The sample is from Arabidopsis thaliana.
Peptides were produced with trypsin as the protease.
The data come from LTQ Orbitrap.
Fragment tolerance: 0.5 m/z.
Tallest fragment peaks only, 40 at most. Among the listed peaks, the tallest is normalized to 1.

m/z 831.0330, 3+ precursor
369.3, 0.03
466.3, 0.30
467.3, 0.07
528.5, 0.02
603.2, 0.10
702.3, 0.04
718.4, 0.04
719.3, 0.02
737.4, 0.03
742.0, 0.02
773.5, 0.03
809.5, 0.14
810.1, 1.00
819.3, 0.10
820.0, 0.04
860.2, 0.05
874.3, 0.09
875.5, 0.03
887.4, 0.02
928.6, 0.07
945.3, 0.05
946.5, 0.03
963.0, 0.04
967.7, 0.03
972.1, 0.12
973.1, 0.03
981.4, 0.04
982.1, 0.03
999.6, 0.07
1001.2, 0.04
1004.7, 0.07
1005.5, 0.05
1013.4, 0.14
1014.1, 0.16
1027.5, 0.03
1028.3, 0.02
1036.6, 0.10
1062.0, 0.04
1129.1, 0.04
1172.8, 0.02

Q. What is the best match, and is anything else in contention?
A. M(ox)SGQESHDISSGGEQAGVDHPPPR (high, 99%)

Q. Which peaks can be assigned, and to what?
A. 466.3 y4 | 1013.4 b20^2 | 809.5 b16^2 | 972.1 y19^2 | 1036.6 y20^2 | 603.2 y5 | 874.3 y8 | 467.3 y4 13C | 945.3 y9 | 1062.0 b21^2 | 1001.2 b9 | 702.3 y14^2 | 1129.1 y22^2 | 718.4 y6 | 875.5 y8 13C | 946.5 y9 13C | 369.3 y3 | 887.4 b18^2

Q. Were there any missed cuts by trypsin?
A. No missed sites.

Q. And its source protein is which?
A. Root phototropism protein 3 (RPT3, Q9FMF5), residues 713 to 736; the same sequence is also encoded elsewhere (other genes: 2).